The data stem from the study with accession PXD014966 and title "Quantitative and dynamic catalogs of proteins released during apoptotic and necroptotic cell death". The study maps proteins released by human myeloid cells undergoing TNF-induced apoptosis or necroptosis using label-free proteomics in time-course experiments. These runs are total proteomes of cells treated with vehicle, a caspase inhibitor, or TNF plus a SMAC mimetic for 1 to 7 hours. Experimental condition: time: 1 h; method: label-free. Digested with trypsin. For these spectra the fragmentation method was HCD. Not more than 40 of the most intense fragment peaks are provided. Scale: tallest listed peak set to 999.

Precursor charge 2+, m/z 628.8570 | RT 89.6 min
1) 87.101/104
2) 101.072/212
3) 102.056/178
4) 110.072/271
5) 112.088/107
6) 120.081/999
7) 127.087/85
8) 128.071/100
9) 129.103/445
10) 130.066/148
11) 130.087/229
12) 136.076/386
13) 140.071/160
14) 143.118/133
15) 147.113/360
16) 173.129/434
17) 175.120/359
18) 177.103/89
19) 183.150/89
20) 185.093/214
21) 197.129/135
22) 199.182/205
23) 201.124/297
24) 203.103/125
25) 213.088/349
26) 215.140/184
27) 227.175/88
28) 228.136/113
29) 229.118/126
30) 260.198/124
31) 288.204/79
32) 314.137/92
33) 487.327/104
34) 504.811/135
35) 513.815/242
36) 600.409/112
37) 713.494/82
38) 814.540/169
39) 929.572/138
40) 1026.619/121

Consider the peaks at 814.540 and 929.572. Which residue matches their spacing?
It works out to 115.032, which fits aspartate (D) (residue mass 115.027).

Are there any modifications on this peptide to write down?
No.

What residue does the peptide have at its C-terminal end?
Lysine, symbol K.

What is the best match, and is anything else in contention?
ETPDTLLNILK, firm, 99%

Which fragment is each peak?
129.103: y1-H2O, 147.113: y1, 213.088: b2-H2O, 513.815: y9++, 130.087: y1-NH3, 102.056: a1, 814.540: y7, 929.572: y8, 504.811: y9-H2O++, 203.103: a2, 260.198: y2, 1026.619: y9, 600.409: y5, 487.327: y4, 314.137: internal-TPD, 713.494: y6

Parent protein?
Serine/threonine-protein kinase Nek3 (NEK3, P51956), residues 410 to 420.

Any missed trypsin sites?
The peptide contains none.

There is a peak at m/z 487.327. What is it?
Peak at m/z 487.327, assigned y4: the last 4 residues (NILK), charge 1+.